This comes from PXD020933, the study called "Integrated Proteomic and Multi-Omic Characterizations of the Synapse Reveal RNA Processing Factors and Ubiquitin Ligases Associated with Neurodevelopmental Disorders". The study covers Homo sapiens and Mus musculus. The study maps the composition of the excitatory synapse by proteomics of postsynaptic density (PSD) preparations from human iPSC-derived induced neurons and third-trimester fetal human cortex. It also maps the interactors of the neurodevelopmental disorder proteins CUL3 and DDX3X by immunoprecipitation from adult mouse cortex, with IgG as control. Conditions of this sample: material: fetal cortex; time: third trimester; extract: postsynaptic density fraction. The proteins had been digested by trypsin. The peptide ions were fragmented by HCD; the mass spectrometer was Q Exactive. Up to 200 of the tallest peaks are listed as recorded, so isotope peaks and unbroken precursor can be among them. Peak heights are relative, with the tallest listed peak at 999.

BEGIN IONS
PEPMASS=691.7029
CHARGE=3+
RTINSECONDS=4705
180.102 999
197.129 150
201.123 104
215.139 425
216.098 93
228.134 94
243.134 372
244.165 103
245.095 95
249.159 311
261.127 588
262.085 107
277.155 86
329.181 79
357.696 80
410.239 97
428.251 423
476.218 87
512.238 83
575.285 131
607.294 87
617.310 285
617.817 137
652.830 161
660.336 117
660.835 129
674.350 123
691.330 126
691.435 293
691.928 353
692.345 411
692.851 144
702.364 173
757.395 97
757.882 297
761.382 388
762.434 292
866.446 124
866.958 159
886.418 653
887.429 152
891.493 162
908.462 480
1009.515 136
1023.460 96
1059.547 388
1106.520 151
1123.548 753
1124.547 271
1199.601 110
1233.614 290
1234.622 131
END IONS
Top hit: EIVSLQVAPLHPC(cam)QQPTR (fairly confident, 90%)
Elemental formula: C90H149N27O27S
Monoisotopic mass: 2072.0837 Da
Backbone bonds with an ion: 7 of 17
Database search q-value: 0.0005
Source protein: F-box only protein 41 (FBXO41, Q8TF61)
Taxon: Homo sapiens
Measured neutral mass: 2072.087 Da
Order not fixed by the main ion series: E1-I2, S4-Q6, P9-L10, P12-R18
Ions assigned: y7 (886.418) | y8++ (512.238) | y10 (1233.614) | y10++ (617.310) | y11++ (652.830) | y12++ (702.364) | y15++ (866.446) | b2 (243.134) | y13-H2O++ (757.395) | y13-NH3++ (757.882) | a2 (215.139) | int SLQ (329.181) | y10++ isotope (617.817) | y7 isotope (887.429) | y10 isotope (1234.622)
Likely also present: IM(ox)NTFSVM(ox)PSPK (2+, m/z 692.34): y2 (244.165) | b2 (261.127) | y4 (428.251) | b4 (476.218) | y5 (575.285) | y6 (674.350) | y7 (761.382) | y10 (1123.548)